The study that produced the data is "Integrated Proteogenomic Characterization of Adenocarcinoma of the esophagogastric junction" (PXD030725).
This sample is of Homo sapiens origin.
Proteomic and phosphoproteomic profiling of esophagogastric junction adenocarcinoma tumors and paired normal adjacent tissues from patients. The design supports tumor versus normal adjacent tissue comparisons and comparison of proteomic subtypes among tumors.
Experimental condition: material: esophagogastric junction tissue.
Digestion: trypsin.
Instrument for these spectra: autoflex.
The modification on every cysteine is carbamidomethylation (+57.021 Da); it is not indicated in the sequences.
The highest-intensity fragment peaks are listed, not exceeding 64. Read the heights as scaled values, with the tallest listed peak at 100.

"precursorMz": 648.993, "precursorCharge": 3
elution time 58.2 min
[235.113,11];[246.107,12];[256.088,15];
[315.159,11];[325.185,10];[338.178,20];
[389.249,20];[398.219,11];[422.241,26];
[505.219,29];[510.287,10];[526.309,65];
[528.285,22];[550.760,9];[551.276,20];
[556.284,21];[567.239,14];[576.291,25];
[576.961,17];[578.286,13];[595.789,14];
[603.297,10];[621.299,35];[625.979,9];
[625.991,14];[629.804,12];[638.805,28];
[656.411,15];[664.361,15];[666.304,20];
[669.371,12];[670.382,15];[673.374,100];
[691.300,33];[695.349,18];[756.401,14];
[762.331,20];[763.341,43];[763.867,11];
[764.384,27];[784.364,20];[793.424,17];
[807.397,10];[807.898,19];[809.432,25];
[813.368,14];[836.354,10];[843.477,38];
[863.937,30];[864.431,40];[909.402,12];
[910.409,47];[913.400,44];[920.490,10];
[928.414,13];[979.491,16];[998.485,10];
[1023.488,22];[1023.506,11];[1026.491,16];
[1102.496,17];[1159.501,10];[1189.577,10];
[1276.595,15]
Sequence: AFLSHISACDGIFHLTR
Confidence: 99%
Chemical formula: C87H133N25O24S | Bonds covered: 11 of 16 | From protein: Obg-like ATPase 1 (OLA1, Q9NTK5) | Location: 109-125 | Order not shown by the fragments: A1-F2, A8-D10, L15-R17
Annotation:
internal LSH: 338.178
y(3): 389.249
internal IFH: 398.219
y(7)++: 422.241
y(4): 526.309
y(9)-H2O++: 550.760
b(5): 556.284
y(15)+++: 576.291
y(11)-H2O++: 629.804
y(11)++: 638.805
b(6): 669.371
y(5): 673.374
y(12)++: 695.349
b(7): 756.401
y(13)++: 763.867
y(14)++: 807.397
y(14)++ 13C: 807.898
b(8)-H2O: 809.432
y(7): 843.477
y(15)++: 863.937
y(15)++ 13C: 864.431
b(10): 1102.496
b(11): 1159.501
y(10): 1189.577
y(11): 1276.595